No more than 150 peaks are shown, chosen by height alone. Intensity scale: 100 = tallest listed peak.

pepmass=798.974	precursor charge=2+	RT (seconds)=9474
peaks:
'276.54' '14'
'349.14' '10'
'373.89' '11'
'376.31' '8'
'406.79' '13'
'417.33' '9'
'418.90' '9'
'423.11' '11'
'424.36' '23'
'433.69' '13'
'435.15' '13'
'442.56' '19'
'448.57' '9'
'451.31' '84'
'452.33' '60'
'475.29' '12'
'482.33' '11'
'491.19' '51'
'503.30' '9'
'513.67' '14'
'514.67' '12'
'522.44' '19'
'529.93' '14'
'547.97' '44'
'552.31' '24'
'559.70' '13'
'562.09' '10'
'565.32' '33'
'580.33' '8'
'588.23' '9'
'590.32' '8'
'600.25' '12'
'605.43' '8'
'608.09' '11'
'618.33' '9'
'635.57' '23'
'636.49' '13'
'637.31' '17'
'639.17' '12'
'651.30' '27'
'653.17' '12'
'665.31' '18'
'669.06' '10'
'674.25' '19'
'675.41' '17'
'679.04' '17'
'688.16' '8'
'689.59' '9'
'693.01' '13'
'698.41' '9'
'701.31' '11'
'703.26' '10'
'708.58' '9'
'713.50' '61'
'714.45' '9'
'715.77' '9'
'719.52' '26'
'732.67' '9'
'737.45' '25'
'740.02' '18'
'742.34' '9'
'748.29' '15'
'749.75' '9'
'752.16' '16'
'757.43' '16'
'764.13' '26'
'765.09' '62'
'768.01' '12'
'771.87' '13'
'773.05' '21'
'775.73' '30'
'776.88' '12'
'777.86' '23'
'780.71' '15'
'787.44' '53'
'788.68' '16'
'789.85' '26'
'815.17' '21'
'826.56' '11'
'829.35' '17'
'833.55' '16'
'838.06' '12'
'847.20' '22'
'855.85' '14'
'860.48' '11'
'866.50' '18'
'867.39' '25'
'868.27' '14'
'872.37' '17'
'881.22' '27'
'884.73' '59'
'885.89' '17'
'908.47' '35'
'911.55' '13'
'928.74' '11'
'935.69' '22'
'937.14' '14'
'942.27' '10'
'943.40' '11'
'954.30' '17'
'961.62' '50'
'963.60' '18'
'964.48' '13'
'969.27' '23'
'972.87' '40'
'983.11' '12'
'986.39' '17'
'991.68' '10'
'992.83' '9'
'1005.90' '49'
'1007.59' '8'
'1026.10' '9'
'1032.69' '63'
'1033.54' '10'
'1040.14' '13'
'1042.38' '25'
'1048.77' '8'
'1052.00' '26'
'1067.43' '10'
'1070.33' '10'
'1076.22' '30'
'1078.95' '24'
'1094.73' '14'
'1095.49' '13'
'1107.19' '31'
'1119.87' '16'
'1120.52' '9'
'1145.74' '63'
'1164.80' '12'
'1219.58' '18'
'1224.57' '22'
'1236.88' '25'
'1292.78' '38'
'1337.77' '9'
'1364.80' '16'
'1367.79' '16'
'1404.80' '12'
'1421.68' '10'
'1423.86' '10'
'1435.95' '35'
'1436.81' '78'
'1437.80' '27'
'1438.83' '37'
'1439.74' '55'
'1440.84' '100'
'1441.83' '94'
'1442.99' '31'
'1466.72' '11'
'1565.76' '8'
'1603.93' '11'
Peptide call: [TMTpro]-FLATFPLAAVSR
Estimated probability: 0.99
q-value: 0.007 | Protein match: Receptor-type tyrosine-protein phosphatase U (PTPRU, Q92729) | Protein positions: 245-256 | Species: Homo sapiens | Order taken from the database: P6-L7, V10-R12
Fragment annotation: 424.36: a1 | 503.30: y5 | 565.32: b2 | 636.49: b3 | 713.50: y7 | 714.45: y7 isotope | 719.52: b4-H2O | 737.45: b4 | 860.48: y8 | 866.50: b5-H2O | 884.73: b5 | 885.89: b5 isotope | 961.62: y9 | 963.60: b6-H2O | 964.48: b6-H2O isotope | 1032.69: y10 | 1033.54: y10 isotope | 1094.73: b7 | 1145.74: y11 | 1236.88: b9

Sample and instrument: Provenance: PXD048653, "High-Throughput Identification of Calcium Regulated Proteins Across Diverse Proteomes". The analysed material came from Homo sapiens. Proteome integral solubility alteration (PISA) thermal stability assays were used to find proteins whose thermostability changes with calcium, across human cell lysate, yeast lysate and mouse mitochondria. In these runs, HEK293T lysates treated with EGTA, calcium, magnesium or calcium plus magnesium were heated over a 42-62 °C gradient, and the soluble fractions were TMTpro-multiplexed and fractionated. Sample conditions: strain: HEK293T; material: cell lysate, soluble fraction after heating; treatment: thermal gradient 42-62 °C (PISA); fraction: 2. Digestion protease: trypsin. The spectra come from Orbitrap Eclipse, and fragmentation was by CID. Expect fragment mass errors of up to 0.5 m/z.